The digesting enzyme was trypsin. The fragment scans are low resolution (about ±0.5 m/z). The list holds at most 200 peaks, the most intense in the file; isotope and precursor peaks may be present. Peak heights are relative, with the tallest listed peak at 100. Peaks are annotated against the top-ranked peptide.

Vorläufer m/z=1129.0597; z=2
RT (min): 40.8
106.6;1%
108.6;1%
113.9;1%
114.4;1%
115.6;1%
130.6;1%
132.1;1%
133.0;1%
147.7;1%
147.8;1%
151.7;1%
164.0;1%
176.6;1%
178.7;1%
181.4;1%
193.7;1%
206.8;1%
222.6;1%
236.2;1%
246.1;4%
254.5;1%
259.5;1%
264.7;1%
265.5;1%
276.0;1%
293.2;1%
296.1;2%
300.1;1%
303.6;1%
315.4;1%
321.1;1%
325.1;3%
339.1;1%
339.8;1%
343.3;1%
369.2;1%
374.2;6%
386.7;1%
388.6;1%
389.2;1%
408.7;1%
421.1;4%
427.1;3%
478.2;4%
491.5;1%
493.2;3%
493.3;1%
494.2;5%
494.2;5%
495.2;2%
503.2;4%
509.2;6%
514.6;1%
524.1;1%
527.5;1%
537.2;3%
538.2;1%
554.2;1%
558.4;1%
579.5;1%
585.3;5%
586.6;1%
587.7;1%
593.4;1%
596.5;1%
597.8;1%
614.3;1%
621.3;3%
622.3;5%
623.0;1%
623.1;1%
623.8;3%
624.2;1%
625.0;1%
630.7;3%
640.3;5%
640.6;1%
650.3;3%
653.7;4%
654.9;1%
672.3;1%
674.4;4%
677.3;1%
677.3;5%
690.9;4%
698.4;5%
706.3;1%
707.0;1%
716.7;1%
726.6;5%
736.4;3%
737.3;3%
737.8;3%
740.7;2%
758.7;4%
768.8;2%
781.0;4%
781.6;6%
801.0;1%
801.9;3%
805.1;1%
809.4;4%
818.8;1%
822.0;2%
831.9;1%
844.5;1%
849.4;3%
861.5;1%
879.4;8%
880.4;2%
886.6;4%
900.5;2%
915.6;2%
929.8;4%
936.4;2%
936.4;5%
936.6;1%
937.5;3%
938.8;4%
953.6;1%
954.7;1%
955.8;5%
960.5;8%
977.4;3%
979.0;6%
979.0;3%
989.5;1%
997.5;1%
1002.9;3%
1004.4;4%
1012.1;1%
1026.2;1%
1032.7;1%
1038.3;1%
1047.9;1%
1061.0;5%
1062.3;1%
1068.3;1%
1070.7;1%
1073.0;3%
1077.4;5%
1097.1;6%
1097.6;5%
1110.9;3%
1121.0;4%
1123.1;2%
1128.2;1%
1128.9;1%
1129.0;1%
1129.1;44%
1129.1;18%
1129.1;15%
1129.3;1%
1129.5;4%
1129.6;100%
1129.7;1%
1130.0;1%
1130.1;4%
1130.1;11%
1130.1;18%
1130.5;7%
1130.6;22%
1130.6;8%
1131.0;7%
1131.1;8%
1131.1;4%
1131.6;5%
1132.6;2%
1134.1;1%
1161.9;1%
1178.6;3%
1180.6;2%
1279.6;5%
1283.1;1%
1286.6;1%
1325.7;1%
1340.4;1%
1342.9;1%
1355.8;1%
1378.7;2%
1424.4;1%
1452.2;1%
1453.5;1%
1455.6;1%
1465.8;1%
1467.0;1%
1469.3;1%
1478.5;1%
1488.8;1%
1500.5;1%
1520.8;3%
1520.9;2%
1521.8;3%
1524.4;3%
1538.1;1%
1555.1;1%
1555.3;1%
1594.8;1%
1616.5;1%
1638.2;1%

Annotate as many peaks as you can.
y2 (246.1) | y4 (493.2) | y5 (621.3) | y7 (849.4) | y8 (936.4) | y9 (1178.6) | y10 (1279.6) | y10++ (640.3) | y11 (1378.7) | y13 (1520.8) | b4 (537.2) | b5 (650.3) | b8 (879.4) | y3-NH3 (389.2) | b4 isotope (538.2) | b8 isotope (880.4)

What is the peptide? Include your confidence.
M(ox)FEIISAAVTK(gg)SDLQSC(cam)VK (very strong)

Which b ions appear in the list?
b4, b5 and b8.

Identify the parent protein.
Small ribosomal subunit protein eS1 (A0A7L5NWN2), residues 166 to 184.

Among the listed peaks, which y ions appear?
y2, y4, y5, y7, y8, y9, y10, y11 and y13.